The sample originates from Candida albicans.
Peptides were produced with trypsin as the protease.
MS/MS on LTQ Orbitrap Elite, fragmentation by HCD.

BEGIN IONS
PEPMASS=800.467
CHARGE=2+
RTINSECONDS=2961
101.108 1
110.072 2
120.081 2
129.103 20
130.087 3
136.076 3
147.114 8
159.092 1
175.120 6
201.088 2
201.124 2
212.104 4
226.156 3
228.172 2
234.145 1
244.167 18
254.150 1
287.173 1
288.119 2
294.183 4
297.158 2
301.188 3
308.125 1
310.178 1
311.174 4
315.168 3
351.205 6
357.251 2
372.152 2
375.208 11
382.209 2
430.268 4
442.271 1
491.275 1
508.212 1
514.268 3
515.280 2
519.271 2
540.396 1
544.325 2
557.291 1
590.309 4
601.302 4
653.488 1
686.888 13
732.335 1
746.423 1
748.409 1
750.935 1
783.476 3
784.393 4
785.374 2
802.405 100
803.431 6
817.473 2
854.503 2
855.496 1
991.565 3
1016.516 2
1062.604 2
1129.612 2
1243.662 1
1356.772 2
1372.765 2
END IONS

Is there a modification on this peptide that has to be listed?
No reportable modification.

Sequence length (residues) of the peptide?
Its length is 15 residues.

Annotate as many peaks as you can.
y1 +K 147.114 | y2 +P 244.167 | y3 +L 357.251 | y8 854.503 | y9 +H 991.565 | y10 +A 1062.604 | y13 +PNV 1372.765 | y13++ 686.888 | y14++ +K 750.935 | b2 +VK 228.172 | b8 817.473 | b13 1356.772 | y1-H2O 129.103 | y1-NH3 130.087 | y2-H2O 226.156 | internal-PNV 311.174 | internal-PNVA 382.209 | internal-PNVAH 519.271 | internal-PNVAHA 590.309 | imm K 101.108 | imm H 110.072

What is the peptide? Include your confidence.
VKPNVAHAPLSELPK
Est. probability: 0.99